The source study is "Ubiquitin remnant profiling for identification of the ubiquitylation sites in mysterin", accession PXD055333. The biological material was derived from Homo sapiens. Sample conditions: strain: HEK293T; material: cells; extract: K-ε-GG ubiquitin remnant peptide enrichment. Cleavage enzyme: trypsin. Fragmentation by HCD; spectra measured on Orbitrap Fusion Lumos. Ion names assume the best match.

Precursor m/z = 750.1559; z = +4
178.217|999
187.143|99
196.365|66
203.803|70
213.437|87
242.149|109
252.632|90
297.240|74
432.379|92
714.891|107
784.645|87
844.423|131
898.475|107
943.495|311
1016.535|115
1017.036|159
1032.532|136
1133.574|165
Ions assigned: 1032.532 y8, 1133.574 y9, 714.891 y12^2, 844.423 b7, 943.495 b8, 898.475 y16-H2O^2
Candidate: LPMLYPEVIQQVSAPVVTSTTQEK[GG]PK
Confidence: 50%
Other contenders: LPMLYPEVIQQVSAPVVTSTTQEKPK[GG] (5%); another sequence or form (45%)
Same sequence; the site is what is uncertain.